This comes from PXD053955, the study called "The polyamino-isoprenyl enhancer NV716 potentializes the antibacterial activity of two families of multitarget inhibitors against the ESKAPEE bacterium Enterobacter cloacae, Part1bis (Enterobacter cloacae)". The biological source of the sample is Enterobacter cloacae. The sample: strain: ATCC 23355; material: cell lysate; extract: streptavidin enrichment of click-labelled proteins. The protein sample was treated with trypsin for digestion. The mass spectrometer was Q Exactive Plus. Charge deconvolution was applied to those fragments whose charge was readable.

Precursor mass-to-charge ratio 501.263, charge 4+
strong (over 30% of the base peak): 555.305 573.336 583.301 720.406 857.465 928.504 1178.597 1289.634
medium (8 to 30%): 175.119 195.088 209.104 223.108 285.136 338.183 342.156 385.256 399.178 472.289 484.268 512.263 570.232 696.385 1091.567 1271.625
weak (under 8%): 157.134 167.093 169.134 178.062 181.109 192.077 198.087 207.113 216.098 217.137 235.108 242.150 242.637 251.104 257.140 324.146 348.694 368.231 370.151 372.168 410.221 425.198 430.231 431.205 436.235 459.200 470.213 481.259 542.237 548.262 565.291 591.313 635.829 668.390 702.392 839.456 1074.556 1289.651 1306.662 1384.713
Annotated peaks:
  167.093 a2
  175.119 y1
  181.109 internal AH-CO
  195.088 b2
  198.087 internal QS-H2O
  207.113 internal YA-CO
  209.104 internal AH
  216.098 internal QS
  223.108 internal SY-CO
  235.108 internal YA
  242.150 internal LQ
  251.104 internal SY
  257.140 internal HF-CO
  285.136 internal HF
  324.146 b3-H2O
  342.156 b3
  348.694 b7^2
  368.231 y3-NH3
  372.168 internal YAH
  385.256 y3
  399.178 b4
  459.200 internal SYAH
  472.289 y4
  484.268 a5
  512.263 b5
  555.305 a6
  565.291 b6-H2O
  573.336 y5
  583.301 b6
  668.390 a7
  696.385 b7
  702.392 y6-H2O
  720.406 y6
  839.456 y7-H2O
  857.465 y7
  928.504 y8
  1091.567 y9
  1178.597 y10
  1289.634 y11-NH3
  1306.662 y11
First choice: GHFGLALQSYAHFTSPIR
ID confidence: 99%
Explained intensity: 87%